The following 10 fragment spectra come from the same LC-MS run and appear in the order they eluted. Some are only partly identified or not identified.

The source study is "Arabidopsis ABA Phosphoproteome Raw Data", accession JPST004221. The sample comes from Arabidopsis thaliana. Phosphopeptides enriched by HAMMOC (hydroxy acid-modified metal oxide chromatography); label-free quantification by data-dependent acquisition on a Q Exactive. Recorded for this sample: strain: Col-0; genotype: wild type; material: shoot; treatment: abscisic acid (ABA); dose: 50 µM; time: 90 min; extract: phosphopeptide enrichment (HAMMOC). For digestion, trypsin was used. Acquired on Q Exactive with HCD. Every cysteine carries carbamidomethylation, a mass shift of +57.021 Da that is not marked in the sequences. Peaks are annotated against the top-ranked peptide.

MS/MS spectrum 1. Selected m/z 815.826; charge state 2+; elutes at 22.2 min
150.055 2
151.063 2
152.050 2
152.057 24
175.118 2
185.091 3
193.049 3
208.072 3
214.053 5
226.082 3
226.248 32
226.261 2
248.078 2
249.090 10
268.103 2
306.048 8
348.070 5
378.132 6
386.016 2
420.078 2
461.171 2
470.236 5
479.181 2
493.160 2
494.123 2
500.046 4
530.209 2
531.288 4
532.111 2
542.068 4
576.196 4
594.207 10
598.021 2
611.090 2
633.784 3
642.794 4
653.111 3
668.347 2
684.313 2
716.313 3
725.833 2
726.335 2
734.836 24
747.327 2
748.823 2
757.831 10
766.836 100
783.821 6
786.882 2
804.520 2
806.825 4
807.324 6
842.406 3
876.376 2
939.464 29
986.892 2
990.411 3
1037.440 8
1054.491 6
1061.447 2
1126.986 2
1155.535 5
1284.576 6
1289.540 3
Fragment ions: {"y1": 175.118, "b2-64": 185.091, "b2": 249.090, "b3": 378.132, "b4-18": 461.171, "y9-98^2": 470.236, "b4": 479.181, "internal-M(+15.99)ETD": 493.160, "b5-64": 530.209, "y5-98": 531.288, "b5-18": 576.196, "b5": 594.207, "y12-98^2": 642.794, "y6-98": 668.347, "y13-98^2": 716.313, "precursor-98^2": 766.836, "precursor-64^2": 783.821, "precursor-18^2": 806.825, "precursor-18^2 iso1": 807.324, "y8-98": 842.406, "y9-98": 939.464, "y9": 1037.440, "y10-98": 1054.491, "y11-98": 1155.535, "y12-98": 1284.576, "b12": 1289.540}
Best candidate: TM(+15.99)ETDPSSHSSLS(+79.97)R
Confidence in the match: 0.45
Close rivals: TM(+15.99)ETDPSSHSS(+79.97)LSR, probability 0.25; TM(+15.99)ETDPSSHS(+79.97)SLSR, probability 0.25

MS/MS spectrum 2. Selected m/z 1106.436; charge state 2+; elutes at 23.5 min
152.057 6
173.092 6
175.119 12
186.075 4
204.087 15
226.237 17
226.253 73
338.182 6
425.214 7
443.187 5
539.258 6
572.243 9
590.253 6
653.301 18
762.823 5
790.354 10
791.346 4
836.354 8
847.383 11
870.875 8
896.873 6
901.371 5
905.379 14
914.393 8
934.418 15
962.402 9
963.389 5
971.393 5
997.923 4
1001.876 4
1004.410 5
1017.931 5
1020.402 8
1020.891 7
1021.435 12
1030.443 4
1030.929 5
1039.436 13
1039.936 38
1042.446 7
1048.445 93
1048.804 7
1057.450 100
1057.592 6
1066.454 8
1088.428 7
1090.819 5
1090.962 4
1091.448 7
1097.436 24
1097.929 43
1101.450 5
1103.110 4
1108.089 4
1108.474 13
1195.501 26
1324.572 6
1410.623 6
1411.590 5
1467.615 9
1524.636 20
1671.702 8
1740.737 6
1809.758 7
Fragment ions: {"b2": 173.092, "y1": 175.119, "y2": 338.182, "y3": 425.214, "b5-98": 443.187, "y4": 539.258, "b6-98": 590.253, "y5": 653.301, "y15^2": 762.823, "y6": 790.354, "b9-98": 791.346, "y16^2": 836.354, "y7": 847.383, "y17-98^2": 870.875, "y18-98^2": 914.393, "y8": 934.418, "y18^2": 963.389, "y19-98^2": 971.393, "y9-17": 1004.410, "y19^2": 1020.402, "y9": 1021.435, "precursor-98^2": 1057.450, "y10-17": 1091.448, "precursor-18^2": 1097.436, "precursor-17^2": 1097.929, "y10": 1108.474, "y11": 1195.501, "y13": 1410.623, "y14": 1467.615, "y15": 1524.636, "y16": 1671.702, "y17-98": 1740.737}
Best candidate: TANSS(+79.97)FGGSQSSSSGHNNSYR
Confidence in the match: 0.90
Close rivals: TANS(+79.97)SFGGSQSSSSGHNNSYR, probability 0.10
Monoisotopic mass: 2210.8614 Da

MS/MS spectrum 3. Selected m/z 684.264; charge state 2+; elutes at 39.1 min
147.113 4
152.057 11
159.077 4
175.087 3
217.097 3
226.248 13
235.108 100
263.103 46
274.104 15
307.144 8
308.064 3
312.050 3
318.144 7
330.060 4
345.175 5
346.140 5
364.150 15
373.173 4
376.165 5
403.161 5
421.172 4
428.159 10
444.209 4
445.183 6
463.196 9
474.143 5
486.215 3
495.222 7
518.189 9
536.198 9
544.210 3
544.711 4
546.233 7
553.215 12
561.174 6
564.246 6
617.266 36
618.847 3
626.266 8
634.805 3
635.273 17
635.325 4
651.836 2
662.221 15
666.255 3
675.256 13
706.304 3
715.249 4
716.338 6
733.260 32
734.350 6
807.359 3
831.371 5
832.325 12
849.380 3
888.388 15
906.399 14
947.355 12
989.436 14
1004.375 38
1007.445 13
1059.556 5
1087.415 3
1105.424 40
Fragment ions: {"y1": 147.113, "internal-TG": 159.077, "a2": 235.108, "b2": 263.103, "internal-TGD": 274.104, "y2": 307.144, "y6-98^2": 318.144, "b3-18": 346.140, "b3": 364.150, "internal-TGDV": 373.173, "y3-98": 376.165, "b4-18": 403.161, "b4": 421.172, "y4-98": 463.196, "y3": 474.143, "b5-18": 518.189, "b5": 536.198, "y10-18^2": 544.210, "y10^2": 553.215, "y4": 561.174, "y5-98": 564.246, "b6": 635.273, "y5": 662.221, "precursor-18^2": 675.256, "b7": 706.304, "y6-18": 715.249, "y6": 733.260, "y7-98": 734.350, "b8": 807.359, "y7": 832.325, "y8-98": 849.380, "y9-98": 906.399, "y8": 947.355, "y9": 1004.375, "y10-98": 1007.445, "y10-18": 1087.415, "y10": 1105.424}
Best candidate: DFTGDVATSS(+79.97)CK
Confidence in the match: 0.98
Close rivals: none
Monoisotopic mass: 1366.5112 Da

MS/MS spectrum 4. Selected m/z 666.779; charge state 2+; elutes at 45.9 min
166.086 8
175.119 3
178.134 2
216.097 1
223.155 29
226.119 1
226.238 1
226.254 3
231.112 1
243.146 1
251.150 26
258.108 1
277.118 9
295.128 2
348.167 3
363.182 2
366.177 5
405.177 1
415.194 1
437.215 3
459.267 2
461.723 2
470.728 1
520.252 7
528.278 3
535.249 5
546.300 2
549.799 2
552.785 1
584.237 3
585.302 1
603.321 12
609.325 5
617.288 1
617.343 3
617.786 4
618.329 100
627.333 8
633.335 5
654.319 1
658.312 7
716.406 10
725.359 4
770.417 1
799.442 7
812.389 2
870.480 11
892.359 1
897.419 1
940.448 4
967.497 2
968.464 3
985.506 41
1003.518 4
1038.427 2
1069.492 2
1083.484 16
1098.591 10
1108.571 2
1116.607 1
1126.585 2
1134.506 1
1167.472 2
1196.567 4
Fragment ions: {"y1": 166.086, "b2-17": 226.119, "b2": 243.146, "y2-18": 277.118, "y2": 295.128, "b8-98^2": 363.182, "y3-18": 405.177, "b4": 415.194, "b10-98^2": 470.728, "b5": 528.278, "b11-98^2": 535.249, "b11^2": 584.237, "b6": 585.302, "precursor-98^2": 617.786, "b7-98": 654.319, "b8-98": 725.359, "b9-98": 812.389, "b9-18": 892.359, "b10-98": 940.448, "b10": 1038.427, "b11-98": 1069.492, "b11": 1167.472}
Best candidate: NKGDIGS(+79.97)ASQEF
Confidence in the match: 0.85
Close rivals: none
Monoisotopic mass: 1331.5395 Da

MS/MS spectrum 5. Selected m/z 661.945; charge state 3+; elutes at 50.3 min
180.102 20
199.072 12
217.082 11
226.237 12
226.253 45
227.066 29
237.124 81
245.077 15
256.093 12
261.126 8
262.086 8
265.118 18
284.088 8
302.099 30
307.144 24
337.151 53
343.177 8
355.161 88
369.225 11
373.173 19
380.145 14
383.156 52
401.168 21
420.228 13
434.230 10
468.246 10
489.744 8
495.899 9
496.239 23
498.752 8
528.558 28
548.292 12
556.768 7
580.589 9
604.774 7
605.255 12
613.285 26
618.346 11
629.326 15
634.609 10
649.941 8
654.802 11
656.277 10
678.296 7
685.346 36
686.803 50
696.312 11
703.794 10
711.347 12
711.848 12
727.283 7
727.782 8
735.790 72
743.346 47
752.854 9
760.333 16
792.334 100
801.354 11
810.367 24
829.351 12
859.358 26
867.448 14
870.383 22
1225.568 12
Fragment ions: {"a2": 217.082, "b2-18": 227.066, "b2": 245.077, "internal-IM(+15.99)": 261.126, "internal-M(+15.99)N": 262.086, "b3-18": 284.088, "b3": 302.099, "y2": 307.144, "y5^2": 343.177, "a4": 373.173, "b4-18": 383.156, "b4": 401.168, "y3": 420.228, "y7-98^2": 434.230, "b5-18": 496.239, "y8-98^2": 498.752, "y4": 548.292, "y14^3": 580.589, "y9^2": 605.255, "y10-98^2": 613.285, "precursor-17^3": 656.277, "y5": 685.346, "y11-98^2": 686.803, "y11-64^2": 703.794, "y11-17^2": 727.283, "y11-17^2 iso1": 727.782, "y11^2": 735.790, "y12-98^2": 743.346, "y12-64^2": 760.333, "y12^2": 792.334, "y7-98": 867.448, "y14^2": 870.383, "y10-98": 1225.568}
Best candidate: EDGVIM(+15.99)NDET(+79.97)VHQLCK
Confidence in the match: 0.99
Close rivals: none
Monoisotopic mass: 1982.8115 Da

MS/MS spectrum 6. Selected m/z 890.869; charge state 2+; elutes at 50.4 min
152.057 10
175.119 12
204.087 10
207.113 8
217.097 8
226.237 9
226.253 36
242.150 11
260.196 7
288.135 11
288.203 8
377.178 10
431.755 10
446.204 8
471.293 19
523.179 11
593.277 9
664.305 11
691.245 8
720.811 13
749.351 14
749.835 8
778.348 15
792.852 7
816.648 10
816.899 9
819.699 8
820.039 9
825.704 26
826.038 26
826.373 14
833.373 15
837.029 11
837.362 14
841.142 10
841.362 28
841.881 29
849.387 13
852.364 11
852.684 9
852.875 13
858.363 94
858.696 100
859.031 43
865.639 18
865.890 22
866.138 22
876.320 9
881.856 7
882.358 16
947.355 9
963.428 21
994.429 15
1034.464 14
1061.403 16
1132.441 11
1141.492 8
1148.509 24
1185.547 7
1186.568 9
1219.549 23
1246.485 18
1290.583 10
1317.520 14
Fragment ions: {"y1": 175.119, "a2": 207.113, "b2-18": 217.097, "b3-18": 288.135, "y3": 377.178, "b5-18": 446.204, "y6-98": 664.305, "y5": 691.245, "y7-98": 778.348, "precursor-98^2": 841.881, "y8-98": 849.387, "y7": 876.320, "precursor-18^2": 881.856, "precursor-17^2": 882.358, "y8": 947.355, "y9-98": 963.428, "y10-98": 1034.464, "y9": 1061.403, "y10": 1132.441, "y11-98": 1148.509, "y12-98": 1219.549, "y11": 1246.485, "y13-98": 1290.583, "y12": 1317.520}
Best candidate: FSASAANANANAS(+79.97)FSDR
Confidence in the match: 0.85
Close rivals: FSASAANANANASFS(+79.97)DR, probability 0.10
Monoisotopic mass: 1779.7214 Da

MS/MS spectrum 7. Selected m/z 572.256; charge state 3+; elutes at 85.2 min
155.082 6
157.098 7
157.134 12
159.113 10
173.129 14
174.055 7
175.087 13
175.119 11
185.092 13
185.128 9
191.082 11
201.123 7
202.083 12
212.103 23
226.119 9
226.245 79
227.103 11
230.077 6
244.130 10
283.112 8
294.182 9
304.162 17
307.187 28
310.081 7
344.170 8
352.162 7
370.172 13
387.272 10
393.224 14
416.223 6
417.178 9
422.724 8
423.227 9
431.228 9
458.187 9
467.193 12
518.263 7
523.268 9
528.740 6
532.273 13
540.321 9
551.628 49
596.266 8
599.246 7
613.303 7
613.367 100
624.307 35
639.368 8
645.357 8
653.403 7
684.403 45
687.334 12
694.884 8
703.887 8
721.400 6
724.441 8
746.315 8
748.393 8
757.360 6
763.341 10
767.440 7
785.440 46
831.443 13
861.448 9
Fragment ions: {"y1": 175.119, "y5^2": 307.187, "y3": 387.272, "y7^2": 416.223, "y5": 613.367, "y6": 684.403, "y7-64": 767.440, "y7": 831.443}
Best candidate: S(+79.97)TAGTAEWM(+15.99)APEVLR
Confidence in the match: 0.55
Close rivals: ST(+79.97)AGTAEWM(+15.99)APEVLR, probability 0.15; STAGT(+79.97)AEWM(+15.99)APEVLR, probability 0.15

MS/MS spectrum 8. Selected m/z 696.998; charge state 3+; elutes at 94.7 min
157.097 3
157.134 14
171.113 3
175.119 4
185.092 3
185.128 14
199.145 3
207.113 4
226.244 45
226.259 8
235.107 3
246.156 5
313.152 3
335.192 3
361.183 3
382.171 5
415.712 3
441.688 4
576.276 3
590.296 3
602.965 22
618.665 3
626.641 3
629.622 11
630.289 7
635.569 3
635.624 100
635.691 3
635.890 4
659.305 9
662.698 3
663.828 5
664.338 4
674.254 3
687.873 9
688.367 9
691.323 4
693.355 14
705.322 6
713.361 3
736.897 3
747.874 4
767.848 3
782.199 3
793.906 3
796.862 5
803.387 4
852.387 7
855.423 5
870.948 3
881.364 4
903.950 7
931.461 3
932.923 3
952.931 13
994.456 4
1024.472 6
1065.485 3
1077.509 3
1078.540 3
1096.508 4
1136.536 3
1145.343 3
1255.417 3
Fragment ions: {"a2": 157.134, "b2": 185.128, "internal-PSQ": 313.152, "y3": 335.192, "y7^2": 415.712, "y10^2": 590.296, "y16^3": 635.624, "y17^3": 659.305, "y11^2": 663.828, "precursor-98^3": 664.338, "precursor-17^3": 691.323, "y6": 693.355, "y12^2": 713.361, "y13-98^2": 747.874, "y13^2": 796.862, "y14-17^2": 852.387, "y15-98^2": 855.423, "y16-98^2": 903.950, "y8": 931.461, "y16^2": 952.931, "y9": 1078.540}
Best candidate: LAPSQS(+79.97)VFTFTHPNFSTK
Confidence in the match: 0.98
Close rivals: none
Monoisotopic mass: 2087.9718 Da

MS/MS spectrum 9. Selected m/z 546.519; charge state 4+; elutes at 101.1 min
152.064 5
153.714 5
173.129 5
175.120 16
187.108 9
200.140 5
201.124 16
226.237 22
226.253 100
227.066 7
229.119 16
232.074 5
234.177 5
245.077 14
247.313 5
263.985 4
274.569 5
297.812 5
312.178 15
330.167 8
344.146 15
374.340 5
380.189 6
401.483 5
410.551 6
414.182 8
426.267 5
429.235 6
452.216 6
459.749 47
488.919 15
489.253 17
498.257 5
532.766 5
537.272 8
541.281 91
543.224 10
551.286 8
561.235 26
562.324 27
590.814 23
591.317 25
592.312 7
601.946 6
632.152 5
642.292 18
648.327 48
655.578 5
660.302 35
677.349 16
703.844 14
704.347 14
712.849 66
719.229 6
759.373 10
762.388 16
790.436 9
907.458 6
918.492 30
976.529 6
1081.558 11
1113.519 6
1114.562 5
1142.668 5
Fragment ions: {"internal-TV-28": 173.129, "y1": 175.120, "internal-TV": 201.124, "internal-ED-18": 227.066, "internal-VE": 229.119, "b2": 232.074, "internal-ED": 245.077, "y2": 312.178, "y5-18^2": 330.167, "internal-VED": 344.146, "b4-18": 414.182, "internal-TVEV": 429.235, "y8^2": 459.749, "y9-17^2": 532.766, "y9^2": 541.281, "b5-18": 543.224, "b5": 561.235, "y4": 562.324, "y10^2": 590.814, "y10^2 iso1": 591.317, "b6-18": 642.292, "y11^2": 648.327, "b6": 660.302, "y5": 677.349, "y12-18^2": 703.844, "y12-17^2": 704.347, "y12^2": 712.849, "b7": 759.373, "y13^2": 762.388, "y6": 790.436, "y8": 918.492, "y9": 1081.558}
Best candidate: ACTVEVVEDVYGAIDHIHR
Confidence in the match: 0.99
Close rivals: none
Monoisotopic mass: 2182.0477 Da

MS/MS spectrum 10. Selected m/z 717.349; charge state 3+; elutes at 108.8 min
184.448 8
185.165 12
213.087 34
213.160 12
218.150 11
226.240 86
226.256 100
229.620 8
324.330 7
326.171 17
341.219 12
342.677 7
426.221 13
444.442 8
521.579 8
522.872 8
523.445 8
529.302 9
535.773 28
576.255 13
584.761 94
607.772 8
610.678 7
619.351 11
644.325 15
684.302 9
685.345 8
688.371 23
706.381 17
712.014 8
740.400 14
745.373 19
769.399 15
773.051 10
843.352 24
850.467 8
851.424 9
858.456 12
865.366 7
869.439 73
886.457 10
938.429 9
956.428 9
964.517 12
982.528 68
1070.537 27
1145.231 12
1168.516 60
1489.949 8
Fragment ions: {"internal-PD": 213.087, "y2": 218.150, "internal-LPD": 326.171, "b7-18^2": 426.221, "y5-98": 529.302, "y10-98^2": 535.773, "y10^2": 584.761, "b5": 619.351, "y6-98": 644.325, "b6-18": 688.371, "b6": 706.381, "y7-98": 745.373, "y7": 843.352, "b7-18": 851.424, "y8-98": 858.456, "b7": 869.439, "y8-18": 938.429, "y8": 956.428, "b8-18": 964.517, "b8": 982.528, "y10-98": 1070.537, "y10": 1168.516}
Best candidate: KFETLSYLPDLTDS(+79.97)ELAK
Confidence in the match: 0.98
Close rivals: none
Monoisotopic mass: 2149.0232 Da